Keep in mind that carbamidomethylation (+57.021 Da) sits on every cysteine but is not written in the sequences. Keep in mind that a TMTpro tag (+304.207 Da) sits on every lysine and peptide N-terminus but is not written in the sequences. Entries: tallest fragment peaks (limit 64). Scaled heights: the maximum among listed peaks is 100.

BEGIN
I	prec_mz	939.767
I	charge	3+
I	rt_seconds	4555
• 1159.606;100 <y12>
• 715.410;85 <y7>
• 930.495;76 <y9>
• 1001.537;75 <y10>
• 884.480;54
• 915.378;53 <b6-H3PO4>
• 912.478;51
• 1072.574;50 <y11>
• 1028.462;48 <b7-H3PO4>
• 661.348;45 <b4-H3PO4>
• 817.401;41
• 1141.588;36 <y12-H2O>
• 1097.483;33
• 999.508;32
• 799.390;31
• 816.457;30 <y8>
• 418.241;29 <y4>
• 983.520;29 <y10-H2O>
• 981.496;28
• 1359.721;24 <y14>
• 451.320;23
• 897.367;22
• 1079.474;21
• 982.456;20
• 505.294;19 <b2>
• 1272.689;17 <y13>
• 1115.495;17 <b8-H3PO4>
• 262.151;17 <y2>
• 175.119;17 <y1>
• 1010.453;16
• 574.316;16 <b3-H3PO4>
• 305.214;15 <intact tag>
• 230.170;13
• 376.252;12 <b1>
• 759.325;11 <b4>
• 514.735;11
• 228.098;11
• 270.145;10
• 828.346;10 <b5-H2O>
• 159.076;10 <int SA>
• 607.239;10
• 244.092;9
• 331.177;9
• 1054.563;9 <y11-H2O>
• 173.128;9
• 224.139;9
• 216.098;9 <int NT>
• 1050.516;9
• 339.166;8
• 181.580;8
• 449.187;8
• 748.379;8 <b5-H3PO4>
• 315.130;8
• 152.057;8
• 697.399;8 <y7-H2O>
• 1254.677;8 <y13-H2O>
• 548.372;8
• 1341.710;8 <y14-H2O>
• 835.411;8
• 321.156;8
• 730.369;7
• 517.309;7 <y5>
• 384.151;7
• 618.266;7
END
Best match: AES[+79.9663]SSS[+79.9663]ISSSASLSAANTPTVGVSR
Est. probability: 0.70
Could also be: AES[+79.9663]SS[+79.9663]SISSSASLSAANTPTVGVSR, 0.10; AES[+79.9663]SSSIS[+79.9663]SSASLSAANTPTVGVSR, 0.05; AESS[+79.9663]SS[+79.9663]ISSSASLSAANTPTVGVSR, 0.05
The peaks do not settle the modification site.
From protein: F-BAR domain only protein 2 (Fcho2, Q3UQN2)
Residues: 505-529
Taxon: Mus musculus

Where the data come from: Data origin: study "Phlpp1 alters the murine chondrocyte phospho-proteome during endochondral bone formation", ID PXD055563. The analysed material came from Mus musculus. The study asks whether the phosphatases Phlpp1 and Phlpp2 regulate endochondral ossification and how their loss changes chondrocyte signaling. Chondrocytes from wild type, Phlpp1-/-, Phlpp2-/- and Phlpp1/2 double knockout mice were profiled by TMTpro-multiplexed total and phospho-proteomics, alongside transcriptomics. The sample: material: chondrocytes; extract: phosphopeptide enriched (Fe-NTA); fraction: 09. Enzyme: trypsin. Tandem mass spectra were obtained on Orbitrap Fusion Lumos.